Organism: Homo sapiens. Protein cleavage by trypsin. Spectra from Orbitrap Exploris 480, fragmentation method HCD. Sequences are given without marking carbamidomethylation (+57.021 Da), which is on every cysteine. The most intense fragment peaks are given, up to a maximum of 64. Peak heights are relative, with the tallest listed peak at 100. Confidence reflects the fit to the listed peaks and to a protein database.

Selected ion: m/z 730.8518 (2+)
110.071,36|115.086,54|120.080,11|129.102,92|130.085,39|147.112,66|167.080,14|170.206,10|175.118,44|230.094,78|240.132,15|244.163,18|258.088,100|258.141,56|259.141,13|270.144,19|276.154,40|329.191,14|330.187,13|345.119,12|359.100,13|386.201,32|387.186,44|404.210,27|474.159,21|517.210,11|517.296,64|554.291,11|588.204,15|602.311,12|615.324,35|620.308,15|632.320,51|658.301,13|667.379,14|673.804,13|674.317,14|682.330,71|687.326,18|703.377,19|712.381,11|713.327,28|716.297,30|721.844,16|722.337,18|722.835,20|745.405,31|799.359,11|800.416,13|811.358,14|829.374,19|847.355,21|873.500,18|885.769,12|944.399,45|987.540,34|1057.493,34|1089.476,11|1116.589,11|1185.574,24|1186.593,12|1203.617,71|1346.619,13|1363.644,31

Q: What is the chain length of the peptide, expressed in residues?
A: Number of residues: 12.

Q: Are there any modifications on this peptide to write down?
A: No, there is none to report.

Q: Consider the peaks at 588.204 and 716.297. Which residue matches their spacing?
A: Peak-to-peak difference 128.093; matches lysine (K), residue mass 128.095.

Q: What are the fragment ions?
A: 258.09 [b2], 129.10 [y1-18], 230.09 [a2], 682.33 [y11(2+)], 1203.62 [y10], 147.11 [y1], 517.30 [y4], 258.14 [y2-18], 632.32 [y5], 944.40 [b8], 387.19 [y3-17], 276.15 [y2], 130.09 [y1-17], 1057.49 [b9], 987.54 [y8], 386.20 [y3-18], 745.41 [y6], 1363.64 [y11], 716.30 [b6], 404.21 [y3], 474.16 [b4], 722.84 [parent-17(2+)+i], 829.37 [b7], 873.50 [y7], 722.34 [parent-17(2+)], 721.84 [parent-18(2+)], 588.20 [b5], 673.80 [y11-17(2+)], 1346.62 [y11-17], 345.12 [b3], 602.31 [y10(2+)], 1186.59 [y10-17], 1116.59 [y9]

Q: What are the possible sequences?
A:
- PCSENKLDIQEK (0.99)